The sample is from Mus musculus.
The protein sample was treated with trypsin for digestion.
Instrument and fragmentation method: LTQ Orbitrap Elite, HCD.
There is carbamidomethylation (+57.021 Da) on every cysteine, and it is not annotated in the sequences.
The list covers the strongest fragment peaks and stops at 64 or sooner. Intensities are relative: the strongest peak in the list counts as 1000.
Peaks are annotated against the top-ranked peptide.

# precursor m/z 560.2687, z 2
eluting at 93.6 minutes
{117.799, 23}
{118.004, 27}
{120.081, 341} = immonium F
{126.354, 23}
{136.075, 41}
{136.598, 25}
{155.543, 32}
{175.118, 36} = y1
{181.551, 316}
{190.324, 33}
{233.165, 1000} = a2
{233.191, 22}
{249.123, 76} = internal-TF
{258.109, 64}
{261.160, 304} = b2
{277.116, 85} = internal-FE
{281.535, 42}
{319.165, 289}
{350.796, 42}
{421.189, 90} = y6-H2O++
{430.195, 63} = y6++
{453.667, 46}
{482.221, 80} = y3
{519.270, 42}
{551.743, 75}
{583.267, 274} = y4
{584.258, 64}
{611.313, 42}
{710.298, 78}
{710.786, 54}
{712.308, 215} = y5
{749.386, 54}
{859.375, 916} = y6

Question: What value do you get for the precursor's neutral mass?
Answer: It is 1118.523 Da, since (m/z − 1.00728) × 2 gives that value.

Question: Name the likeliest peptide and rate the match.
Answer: FIFETFCR
Assignment confidence: confident, 99%

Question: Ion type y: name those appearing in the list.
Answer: y1, y3, y4, y5 and y6.